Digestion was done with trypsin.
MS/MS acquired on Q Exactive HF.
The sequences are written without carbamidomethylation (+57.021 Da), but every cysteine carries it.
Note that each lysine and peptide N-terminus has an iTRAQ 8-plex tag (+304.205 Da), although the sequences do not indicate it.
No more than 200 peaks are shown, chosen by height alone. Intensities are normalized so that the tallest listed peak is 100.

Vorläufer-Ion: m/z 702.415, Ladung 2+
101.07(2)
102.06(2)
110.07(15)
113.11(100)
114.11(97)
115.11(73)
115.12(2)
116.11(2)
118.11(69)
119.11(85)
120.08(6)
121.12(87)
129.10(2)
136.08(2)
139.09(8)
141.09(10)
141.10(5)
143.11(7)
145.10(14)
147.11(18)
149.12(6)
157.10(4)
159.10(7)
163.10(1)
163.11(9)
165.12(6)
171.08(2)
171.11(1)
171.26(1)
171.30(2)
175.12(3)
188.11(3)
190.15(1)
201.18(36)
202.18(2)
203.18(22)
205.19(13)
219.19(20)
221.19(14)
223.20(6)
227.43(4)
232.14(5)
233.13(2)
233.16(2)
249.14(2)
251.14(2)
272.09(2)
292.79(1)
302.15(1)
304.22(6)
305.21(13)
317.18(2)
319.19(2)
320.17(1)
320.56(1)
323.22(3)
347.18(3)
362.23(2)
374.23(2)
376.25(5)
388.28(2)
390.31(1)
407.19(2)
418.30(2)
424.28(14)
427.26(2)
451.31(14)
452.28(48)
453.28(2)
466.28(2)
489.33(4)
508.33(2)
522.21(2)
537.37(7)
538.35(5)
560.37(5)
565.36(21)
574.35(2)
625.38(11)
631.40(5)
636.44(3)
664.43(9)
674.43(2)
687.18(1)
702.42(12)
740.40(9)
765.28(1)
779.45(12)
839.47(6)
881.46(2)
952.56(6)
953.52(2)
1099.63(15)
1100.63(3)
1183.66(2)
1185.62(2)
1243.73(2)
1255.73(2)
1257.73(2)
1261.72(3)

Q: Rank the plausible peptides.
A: FLVDSSK (firm)

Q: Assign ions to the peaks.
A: 451.31 y1; 538.35 y2; 625.38 y3; 740.40 y4; 839.47 y5; 952.56 y6; 452.28 b1; 565.36 b2; 664.43 b3; 779.45 b4; 953.52 b6; 424.28 a1; 537.37 a2; 636.44 a3; 305.21 tag ion; 113.11 reporter; 114.11 reporter; 115.11 reporter; 115.12 reporter; 116.11 reporter; 118.11 reporter; 119.11 reporter; 121.12 reporter

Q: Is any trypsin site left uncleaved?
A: There are none.

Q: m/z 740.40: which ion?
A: m/z 740.40, ion y4, the last 4 residues (DSSK), charge 1+.

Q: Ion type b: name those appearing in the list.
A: b1, b2, b3, b4 and b6.